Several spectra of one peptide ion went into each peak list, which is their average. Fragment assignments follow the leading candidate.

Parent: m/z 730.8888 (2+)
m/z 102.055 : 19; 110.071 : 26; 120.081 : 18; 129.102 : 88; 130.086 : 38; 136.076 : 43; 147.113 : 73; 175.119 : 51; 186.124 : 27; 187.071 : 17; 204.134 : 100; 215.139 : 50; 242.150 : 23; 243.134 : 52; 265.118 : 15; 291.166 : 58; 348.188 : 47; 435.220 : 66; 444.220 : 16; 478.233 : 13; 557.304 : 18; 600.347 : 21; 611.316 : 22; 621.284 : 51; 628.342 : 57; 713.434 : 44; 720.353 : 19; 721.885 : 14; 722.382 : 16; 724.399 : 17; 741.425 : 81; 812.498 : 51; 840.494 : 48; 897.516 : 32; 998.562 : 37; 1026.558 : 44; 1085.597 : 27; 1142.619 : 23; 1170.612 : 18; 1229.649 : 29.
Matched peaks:
147.113	y1
204.134	y2
291.166	y3
348.188	y4
435.220	y5
621.284	y7
720.353	y8
444.220	b4
557.304	b5
628.342	b6
741.425	b7
840.494	b8
897.516	b9
1026.558	b10
1170.612	b12
129.102	y1-H2O
130.086	y1-NH3
186.124	y2-H2O
611.316	b6-NH3
724.399	b7-NH3
600.347	a6
713.434	a7
812.498	a8
998.562	a10
1142.619	a12
721.885	parent-H2O 2+
722.382	parent-NH3 2+
187.071	GE internal
215.139	TL internal
102.055	Imm-E
Top hit: RGETLAIVGESGSGK (prob. 0.60) or RGETIALVGESGSGK (prob. 0.40)
I/L variants: identical fragment masses.

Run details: Taxonomy: Escherichia coli. The spectra were recorded with HCD fragmentation.